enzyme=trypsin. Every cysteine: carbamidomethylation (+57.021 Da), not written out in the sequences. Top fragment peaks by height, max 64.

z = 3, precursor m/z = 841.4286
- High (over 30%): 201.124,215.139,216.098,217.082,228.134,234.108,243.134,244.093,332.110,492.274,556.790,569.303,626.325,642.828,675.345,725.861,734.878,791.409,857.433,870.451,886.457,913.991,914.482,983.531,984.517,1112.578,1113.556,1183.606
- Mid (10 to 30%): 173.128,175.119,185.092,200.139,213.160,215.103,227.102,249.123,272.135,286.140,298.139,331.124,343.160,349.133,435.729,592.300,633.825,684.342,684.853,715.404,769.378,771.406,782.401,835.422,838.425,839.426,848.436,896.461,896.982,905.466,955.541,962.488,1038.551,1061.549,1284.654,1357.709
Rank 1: DRPSLGPFLEATTTLNLFTVDQS
Probability: 99%
Modified residues: none | Chemical formula: C112H176N28O38 | Calculated monoisotopic mass: 2521.2700 Da | Precursor error: -2.4 ppm | Matched intensity: 71% | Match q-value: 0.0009 | Measured neutral mass: 2521.264 Da | Cleavage: one end was not made by the enzyme | Order taken from the database: D1-R2, P3-L5, P7-F8, T13-N16, F18-V20, Q22-S23
What each peak is:
ion	m/z
y2	234.108
y3	349.133
b2	272.135
b5	569.303
b6	626.325
b8	870.451
b8²⁺	435.729
b9	983.531
b9²⁺	492.274
b10	1112.578
b10²⁺	556.790
b11	1183.606
b11²⁺	592.300
b12	1284.654
b12²⁺	642.828
b16²⁺	857.433
b17²⁺	913.991
y2-H2O	216.098
y2-NH3	217.082
y3-H2O	331.124
y3-NH3	332.110
y7-H2O	791.409
b12-H2O²⁺	633.825
b13-H2O²⁺	684.342
b13-NH3²⁺	684.853
b14-H2O²⁺	734.878
b16-H2O²⁺	848.436
b17-NH3²⁺	905.466
a9	955.541
p-H2O³⁺	835.422
internal SL-CO	173.128
internal PS	185.092
internal LN-CO	200.139
internal SL	201.124
internal VD	215.103
internal TL	215.139
internal LN	228.134
internal LE	243.134
internal DQ	244.093
internal FT	249.123
internal VDQ	343.160